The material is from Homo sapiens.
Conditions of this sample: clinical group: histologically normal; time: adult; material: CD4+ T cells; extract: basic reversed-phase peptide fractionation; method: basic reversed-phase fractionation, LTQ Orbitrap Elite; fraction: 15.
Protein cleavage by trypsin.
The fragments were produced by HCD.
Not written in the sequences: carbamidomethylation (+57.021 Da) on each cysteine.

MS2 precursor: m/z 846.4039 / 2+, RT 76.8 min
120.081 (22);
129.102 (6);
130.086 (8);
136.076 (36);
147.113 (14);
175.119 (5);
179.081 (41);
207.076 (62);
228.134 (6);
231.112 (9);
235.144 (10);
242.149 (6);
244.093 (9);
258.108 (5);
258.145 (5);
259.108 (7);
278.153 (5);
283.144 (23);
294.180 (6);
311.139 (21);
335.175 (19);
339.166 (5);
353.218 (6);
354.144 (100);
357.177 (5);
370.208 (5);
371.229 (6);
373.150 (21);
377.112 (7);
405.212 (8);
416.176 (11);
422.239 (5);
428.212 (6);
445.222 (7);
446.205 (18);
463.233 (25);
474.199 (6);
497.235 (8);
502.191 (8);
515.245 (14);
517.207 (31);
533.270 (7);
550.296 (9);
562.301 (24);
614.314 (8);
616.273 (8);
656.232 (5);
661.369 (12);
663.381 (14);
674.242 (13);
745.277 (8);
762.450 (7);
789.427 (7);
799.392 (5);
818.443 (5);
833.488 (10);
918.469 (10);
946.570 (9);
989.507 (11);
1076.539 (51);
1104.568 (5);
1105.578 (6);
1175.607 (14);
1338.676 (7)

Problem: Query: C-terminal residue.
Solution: K, lysine.

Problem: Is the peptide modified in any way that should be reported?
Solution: Affirmative: carbamylation on the N-terminus.

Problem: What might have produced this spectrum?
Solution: [Carbamyl]-YFYVSAEQVVQGMK
Estimated probability: 90%

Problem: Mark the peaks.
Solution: 147.11 (y1) | 278.15 (y2) | 335.18 (y3) | 463.23 (y4) | 562.30 (y5) | 661.37 (y6) | 789.43 (y7) | 918.47 (y8) | 989.51 (y9) | 1076.54 (y10) | 1175.61 (y11) | 1338.68 (y12) | 207.08 (b1) | 354.14 (b2) | 517.21 (b3) | 616.27 (b4) | 129.10 (y1-H2O) | 130.09 (y1-NH3) | 445.22 (y4-H2O) | 446.21 (y4-NH3) | 179.08 (a1) | 228.13 (internal QV) | 258.11 (internal EQ) | 258.15 (internal VSA) | 283.14 (internal FY-CO) | 311.14 (internal FY) | 339.17 (internal EQV-H2O) | 357.18 (internal EQV) | 416.18 (internal SAEQ) | 428.21 (internal AEQV) | 497.24 (internal FYVS) | 120.08 (immonium F) | 136.08 (immonium Y)

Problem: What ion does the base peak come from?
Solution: That's b2 at m/z 354.144, in other words the first 2 residues (YF), charge 1+.

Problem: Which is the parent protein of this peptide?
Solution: Thioredoxin domain-containing protein 12 (TXNDC12, O95881), residues 139 to 152.